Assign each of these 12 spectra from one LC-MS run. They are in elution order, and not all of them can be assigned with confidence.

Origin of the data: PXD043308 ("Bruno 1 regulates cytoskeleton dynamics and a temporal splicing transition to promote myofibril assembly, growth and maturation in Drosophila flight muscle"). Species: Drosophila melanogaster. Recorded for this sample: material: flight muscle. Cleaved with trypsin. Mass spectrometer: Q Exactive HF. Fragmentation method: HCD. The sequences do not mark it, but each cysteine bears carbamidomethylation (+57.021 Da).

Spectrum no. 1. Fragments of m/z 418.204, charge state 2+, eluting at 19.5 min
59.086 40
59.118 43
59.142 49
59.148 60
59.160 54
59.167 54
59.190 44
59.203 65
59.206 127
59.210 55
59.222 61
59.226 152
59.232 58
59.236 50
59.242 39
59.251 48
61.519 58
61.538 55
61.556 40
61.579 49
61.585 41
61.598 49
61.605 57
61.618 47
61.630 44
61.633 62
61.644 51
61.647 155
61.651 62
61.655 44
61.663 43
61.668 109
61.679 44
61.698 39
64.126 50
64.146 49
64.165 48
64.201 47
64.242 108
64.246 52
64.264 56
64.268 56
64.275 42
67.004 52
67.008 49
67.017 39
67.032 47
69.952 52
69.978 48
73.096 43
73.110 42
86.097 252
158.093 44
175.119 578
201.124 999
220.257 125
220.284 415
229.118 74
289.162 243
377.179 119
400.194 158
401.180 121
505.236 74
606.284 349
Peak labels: no assignments
Candidate: no confident match

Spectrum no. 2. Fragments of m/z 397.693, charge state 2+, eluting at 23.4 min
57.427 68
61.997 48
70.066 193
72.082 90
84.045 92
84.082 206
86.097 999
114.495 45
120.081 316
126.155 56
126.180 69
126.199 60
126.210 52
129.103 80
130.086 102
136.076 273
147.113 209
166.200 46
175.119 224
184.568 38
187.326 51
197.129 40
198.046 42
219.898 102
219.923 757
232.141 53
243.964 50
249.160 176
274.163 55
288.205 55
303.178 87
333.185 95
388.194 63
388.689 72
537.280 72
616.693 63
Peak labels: 175.12 [y1], 232.14 [y2], 333.19 [y3], 537.28 [y5], 388.69 [prec-H2O²⁺], 84.05 [imm. E-H2O], 120.08 [imm. F]
Candidate: QEGFTGR
Est. probability: 60%

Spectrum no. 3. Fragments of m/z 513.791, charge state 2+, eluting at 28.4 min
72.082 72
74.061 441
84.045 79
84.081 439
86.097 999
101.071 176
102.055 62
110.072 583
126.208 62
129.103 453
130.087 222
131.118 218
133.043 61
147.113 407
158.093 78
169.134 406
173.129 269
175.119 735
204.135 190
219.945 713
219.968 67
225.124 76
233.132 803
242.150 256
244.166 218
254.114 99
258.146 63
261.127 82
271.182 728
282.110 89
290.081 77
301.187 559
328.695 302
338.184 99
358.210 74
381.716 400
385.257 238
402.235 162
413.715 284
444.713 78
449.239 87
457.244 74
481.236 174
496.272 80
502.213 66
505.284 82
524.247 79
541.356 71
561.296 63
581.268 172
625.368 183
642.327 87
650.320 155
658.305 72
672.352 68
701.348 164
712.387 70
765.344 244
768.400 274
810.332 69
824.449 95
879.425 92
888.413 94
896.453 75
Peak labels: 175.12 [y1], 385.26 [y3], 541.36 [y4], 271.18 [y4²⁺], 328.70 [y5²⁺], 457.24 [y7²⁺], 242.15 [b2], 642.33 [b5], 158.09 [y1-NH3], 768.40 [y6-NH3], 896.45 [y7-NH3], 225.12 [b2-NH3], 84.05 [imm. E-H2O], 86.10 [imm. L/I], 101.07 [imm. Q], 102.06 [imm. E]
Candidate: LQEDRPLR
Est. probability: 90%
Probably co-isolated: M(ox)LDTM(ox)TPGK, 2+, precursor 513.24. Ions: 147.11 [y1], 204.14 [y2], 261.13 [b2], 301.19 [y3], 402.24 [y4], 650.32 [y6], 765.34 [y7]

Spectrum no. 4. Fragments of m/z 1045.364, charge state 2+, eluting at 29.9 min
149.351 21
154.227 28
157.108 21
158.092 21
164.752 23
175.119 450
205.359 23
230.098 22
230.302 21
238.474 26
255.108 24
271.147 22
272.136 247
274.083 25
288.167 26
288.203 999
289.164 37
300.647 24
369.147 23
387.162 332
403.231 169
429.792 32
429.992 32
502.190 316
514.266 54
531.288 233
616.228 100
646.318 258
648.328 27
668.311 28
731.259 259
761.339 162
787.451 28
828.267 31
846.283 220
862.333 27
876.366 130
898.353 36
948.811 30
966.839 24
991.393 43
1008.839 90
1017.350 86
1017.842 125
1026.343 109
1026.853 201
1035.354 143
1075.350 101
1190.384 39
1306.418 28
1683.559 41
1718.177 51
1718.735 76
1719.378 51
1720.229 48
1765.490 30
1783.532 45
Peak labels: no assignments
Candidate: unknown

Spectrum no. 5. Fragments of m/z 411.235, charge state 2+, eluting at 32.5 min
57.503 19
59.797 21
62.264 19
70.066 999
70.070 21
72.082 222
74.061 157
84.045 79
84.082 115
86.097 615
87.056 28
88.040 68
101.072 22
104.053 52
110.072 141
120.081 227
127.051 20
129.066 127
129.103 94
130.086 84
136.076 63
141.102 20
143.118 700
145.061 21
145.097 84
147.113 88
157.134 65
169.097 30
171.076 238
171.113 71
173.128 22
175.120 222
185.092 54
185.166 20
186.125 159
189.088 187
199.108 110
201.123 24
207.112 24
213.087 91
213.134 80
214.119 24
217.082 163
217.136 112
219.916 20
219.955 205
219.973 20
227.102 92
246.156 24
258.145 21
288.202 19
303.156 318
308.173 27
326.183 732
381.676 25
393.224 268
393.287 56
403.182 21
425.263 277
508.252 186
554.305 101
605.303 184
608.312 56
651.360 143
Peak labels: 175.12 [y1], 288.20 [y2], 425.26 [y3], 554.31 [y4], 651.36 [y5], 326.18 [y5²⁺], 171.11 [b2], 143.12 [a2], 199.11 [int. PE-CO], 227.10 [int. PE], 70.07 [imm. P], 84.05 [imm. E-H2O], 86.10 [imm. L/I], 110.07 [imm. H]
Candidate: GLPEHIR
Est. probability: 80%

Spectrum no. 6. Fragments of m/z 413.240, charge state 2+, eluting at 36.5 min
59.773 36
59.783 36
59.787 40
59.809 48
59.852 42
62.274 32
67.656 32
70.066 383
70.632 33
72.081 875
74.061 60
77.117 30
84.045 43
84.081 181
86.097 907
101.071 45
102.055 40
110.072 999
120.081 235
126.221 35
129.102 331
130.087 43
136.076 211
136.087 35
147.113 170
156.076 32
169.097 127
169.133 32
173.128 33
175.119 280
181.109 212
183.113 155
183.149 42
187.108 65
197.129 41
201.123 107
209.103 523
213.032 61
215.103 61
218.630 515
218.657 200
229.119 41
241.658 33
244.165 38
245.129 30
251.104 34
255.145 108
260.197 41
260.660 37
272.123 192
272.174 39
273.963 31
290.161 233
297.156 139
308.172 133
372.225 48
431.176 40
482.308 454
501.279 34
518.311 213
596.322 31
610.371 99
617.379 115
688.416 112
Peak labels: 175.12 [y1], 518.31 [y4], 617.38 [y5], 688.42 [y6], 209.10 [b2], 308.17 [b3], 501.28 [y4-NH3], 290.16 [b3-H2O], 181.11 [a2], 169.13 [int. VP-CO], 197.13 [int. VP], 245.13 [int. PF], 70.07 [imm. P], 72.08 [imm. V], 110.07 [imm. H], 120.08 [imm. F]
Candidate: HAVPFVR
Est. probability: 50%

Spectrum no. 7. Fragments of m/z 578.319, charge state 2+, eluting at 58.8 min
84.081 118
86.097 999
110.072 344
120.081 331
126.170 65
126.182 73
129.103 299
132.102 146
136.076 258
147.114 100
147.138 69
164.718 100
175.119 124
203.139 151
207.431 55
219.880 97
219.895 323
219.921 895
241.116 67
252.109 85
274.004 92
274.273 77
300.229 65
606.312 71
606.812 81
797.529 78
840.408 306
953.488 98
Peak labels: 132.10 [y1], 203.14 [y2], 840.41 [b8], 953.49 [b9], 84.08 [imm. K-NH3], 86.10 [imm. L/I]
Candidate: KPGAEEDLLAL
Est. probability: 70%

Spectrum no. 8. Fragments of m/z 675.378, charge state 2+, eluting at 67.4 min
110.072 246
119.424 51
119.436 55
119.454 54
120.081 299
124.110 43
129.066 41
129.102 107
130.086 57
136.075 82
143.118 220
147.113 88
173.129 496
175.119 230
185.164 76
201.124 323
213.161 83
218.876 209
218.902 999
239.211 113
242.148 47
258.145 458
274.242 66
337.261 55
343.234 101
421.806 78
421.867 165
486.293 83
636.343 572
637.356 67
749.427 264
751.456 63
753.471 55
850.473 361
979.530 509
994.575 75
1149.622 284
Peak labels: no assignments
Candidate: none found

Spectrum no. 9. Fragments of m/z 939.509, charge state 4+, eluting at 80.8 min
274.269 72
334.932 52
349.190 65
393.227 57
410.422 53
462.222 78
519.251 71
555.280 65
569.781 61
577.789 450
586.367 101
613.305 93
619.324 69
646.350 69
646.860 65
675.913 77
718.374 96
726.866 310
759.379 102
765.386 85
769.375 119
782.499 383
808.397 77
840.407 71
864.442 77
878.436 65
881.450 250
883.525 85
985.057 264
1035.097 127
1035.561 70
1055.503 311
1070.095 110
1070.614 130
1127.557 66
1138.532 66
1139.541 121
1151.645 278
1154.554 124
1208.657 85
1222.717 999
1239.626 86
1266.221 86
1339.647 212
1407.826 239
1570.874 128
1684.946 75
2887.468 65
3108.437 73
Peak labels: no assignments
Candidate: unassigned

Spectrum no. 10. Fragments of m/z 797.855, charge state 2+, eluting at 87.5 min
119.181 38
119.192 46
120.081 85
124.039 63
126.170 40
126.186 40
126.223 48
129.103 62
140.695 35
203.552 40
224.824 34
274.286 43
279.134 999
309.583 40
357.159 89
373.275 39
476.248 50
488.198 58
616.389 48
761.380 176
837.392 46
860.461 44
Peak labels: 476.25 [b4], 129.10 [y1-H2O]
Candidate: KPSYDDNTSYNYK
Est. probability: 60%

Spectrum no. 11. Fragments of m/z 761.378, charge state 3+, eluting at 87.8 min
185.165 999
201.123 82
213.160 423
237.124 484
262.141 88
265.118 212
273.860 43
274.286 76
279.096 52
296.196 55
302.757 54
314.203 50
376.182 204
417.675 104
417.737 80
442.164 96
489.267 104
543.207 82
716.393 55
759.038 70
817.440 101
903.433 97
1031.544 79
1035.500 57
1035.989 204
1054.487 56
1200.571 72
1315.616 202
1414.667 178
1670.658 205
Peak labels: no assignments
Candidate: unassigned

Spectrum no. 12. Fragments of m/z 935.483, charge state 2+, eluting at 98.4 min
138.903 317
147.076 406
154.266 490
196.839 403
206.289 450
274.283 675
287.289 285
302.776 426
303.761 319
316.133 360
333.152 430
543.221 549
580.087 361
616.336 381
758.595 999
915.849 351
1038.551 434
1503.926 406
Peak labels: 147.08 [y1], 333.15 [y2], 543.22 [b6], 316.13 [y2-NH3]
Candidate: GAEPGMPPLNLFSLLWQ
Est. probability: 60%